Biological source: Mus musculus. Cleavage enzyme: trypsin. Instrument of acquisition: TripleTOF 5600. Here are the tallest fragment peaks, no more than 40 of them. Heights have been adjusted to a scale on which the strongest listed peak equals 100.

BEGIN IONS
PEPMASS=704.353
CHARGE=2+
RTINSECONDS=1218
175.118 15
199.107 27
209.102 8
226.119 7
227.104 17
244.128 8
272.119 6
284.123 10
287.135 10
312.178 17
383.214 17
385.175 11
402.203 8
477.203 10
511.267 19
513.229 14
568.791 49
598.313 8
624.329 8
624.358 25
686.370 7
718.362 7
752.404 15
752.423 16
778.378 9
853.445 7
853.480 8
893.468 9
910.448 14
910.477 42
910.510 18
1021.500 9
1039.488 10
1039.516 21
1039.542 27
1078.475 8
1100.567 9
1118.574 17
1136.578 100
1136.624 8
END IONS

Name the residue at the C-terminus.
Arginine (R)

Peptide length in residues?
It has 13 residues.

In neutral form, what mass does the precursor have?
First m/z − 1.00728, then × 2: 1406.691 Da.

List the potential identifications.
- DGVPEGTQLQAHR | 99%

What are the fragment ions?
  1136.578 y10
  568.791 y10++
  910.477 y8
  199.107 internal-PE-CO
  624.358 y5
  1039.516 y9
  511.267 y4
  383.214 y3
  312.178 y2
  1118.574 y10-H2O
  227.104 internal-PE
  752.423 y6
  175.118 y1
  513.229 internal-PEGTQ
  284.123 internal-PEG
  287.135 internal-GTQ
  893.468 y8-NH3
  1021.500 y9-H2O
  244.128 a3
  209.102 internal-AH
  853.480 y7
  272.119 b3

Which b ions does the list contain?
b3.

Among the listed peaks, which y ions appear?
y1, y2, y3, y4, y5, y6, y7, y8, y9 and y10.

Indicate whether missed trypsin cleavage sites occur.
No site was missed.